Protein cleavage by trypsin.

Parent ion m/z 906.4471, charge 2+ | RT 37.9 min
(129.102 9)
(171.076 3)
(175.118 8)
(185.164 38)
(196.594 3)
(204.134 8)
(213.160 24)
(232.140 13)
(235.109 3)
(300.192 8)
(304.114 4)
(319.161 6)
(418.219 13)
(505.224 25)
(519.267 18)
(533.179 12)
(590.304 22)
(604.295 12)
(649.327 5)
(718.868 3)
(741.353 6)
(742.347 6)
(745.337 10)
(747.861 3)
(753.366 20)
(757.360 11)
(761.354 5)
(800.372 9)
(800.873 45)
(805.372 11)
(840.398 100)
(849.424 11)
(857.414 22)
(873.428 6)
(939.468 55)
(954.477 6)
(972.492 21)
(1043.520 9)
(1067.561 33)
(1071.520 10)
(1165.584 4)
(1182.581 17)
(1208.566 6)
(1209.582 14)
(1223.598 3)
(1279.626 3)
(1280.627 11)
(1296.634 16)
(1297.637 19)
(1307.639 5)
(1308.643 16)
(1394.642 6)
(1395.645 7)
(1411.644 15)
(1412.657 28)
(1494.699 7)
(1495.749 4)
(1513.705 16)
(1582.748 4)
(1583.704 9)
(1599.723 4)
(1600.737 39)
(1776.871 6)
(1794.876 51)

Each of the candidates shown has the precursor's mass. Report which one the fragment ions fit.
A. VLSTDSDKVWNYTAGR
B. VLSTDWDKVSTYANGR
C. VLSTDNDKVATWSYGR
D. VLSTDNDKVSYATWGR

The answer is VLSTDNDKVSYATWGR, option D. A count of matched b and y ions gives 9 for A, 8 for B, 16 for C and 19 for D.

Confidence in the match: 99%
Annotated peaks: 175.12 y1 | 232.14 y2 | 418.22 y3 | 519.27 y4 | 590.30 y5 | 753.37 y6 | 840.40 y7 | 939.47 y8 | 1067.56 y9 | 1182.58 y10 | 1296.63 y11 | 1411.64 y12 | 1599.72 y14 | 800.37 y14++ | 213.16 b2 | 300.19 b3 | 745.34 b7 | 873.43 b8 | 972.49 b9 | 1394.64 y12-NH3 | 1494.70 y13-H2O | 185.16 a2 | 235.11 int YA | 304.11 int STD | 1297.64 y11 isotope | 1395.65 y12-NH3 isotope
Probably mixed in: DFNPDRLNVHVGEDGK (2+), giving 204.13 y2 | 319.16 y3 | 505.22 y5 | 604.30 y6 | 741.35 y7 | 1071.52 b9 | 1307.64 b11